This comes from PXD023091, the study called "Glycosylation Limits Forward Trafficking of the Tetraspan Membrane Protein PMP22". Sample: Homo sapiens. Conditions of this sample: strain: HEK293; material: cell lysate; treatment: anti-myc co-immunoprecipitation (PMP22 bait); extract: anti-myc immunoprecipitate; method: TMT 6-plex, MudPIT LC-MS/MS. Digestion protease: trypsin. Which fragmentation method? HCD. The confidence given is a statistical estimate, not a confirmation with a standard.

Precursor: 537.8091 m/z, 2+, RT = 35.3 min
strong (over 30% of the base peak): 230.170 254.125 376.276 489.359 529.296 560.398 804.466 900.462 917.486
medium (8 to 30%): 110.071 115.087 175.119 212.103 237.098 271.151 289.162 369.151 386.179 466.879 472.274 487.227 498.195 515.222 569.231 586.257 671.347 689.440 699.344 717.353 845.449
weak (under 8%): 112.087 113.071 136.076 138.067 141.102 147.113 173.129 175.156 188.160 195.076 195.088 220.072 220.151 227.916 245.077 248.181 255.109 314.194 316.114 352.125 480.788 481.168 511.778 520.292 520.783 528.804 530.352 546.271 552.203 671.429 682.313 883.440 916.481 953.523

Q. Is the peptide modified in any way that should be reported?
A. Yes. Modification entry: a TMT 6/10/11-plex tag on K7.

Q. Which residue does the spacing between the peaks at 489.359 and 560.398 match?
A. The distance between the peaks is 71.039, which fits the residue mass of alanine (A), 71.037.

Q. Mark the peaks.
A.
376.276 y1 +K(tmt)
489.359 y2 +I
560.398 y3 +A
689.440 y4 +E
804.466 y5 +D
480.788 y6++ +R
271.151 b2 +NR
386.179 b3 +D
515.222 b4 +E
586.257 b5 +A
699.344 b6 +I
671.429 y4-H2O
472.274 y6-NH3++
254.125 b2-NH3
369.151 b3-NH3
498.195 b4-NH3
569.231 b5-NH3
682.313 b6-NH3
487.227 a4
671.347 a6
528.804 precursor-H2O++
529.296 precursor-NH3++
245.077 internal DE
316.114 internal DEA
112.087 R-NH3 immonium
230.170 tag ion

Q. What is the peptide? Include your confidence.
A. NRDEAIK(tmt)
Certainty: almost certain, 99%

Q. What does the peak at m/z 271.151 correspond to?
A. m/z 271.151 corresponds to b2, i.e. the first 2 residues (NR), charge 1+.

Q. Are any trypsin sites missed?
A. 1, C-terminal to R2.